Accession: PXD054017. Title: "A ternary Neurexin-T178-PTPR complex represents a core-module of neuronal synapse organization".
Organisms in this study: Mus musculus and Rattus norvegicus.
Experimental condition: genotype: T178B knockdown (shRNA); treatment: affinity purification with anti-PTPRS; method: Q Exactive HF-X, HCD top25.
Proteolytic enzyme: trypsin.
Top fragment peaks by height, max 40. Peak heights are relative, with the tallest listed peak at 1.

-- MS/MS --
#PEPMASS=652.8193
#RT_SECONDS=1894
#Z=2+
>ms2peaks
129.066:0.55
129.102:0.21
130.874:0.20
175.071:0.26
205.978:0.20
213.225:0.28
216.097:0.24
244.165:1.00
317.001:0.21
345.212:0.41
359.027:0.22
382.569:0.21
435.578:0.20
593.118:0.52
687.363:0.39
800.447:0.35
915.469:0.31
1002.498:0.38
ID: AGSSSDLENVTPK
P(correct): 0.99
Mods: none; Elemental formula: C53H89N15O23; Mass error: -1.2 ppm; Matched intensity: 67%; Backbone bonds with an ion: 8 of 12; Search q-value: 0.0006; Observed mass: 1303.624 Da; Order not fixed by the main ion series: A1-G2, E8-V10, P12-K13
Annotation:
- 129.066: b2
- 129.102: y1-H2O
- 175.071: int SS
- 216.097: b3
- 244.165: y2
- 345.212: y3
- 687.363: y6
- 800.447: y7
- 915.469: y8
- 1002.498: y9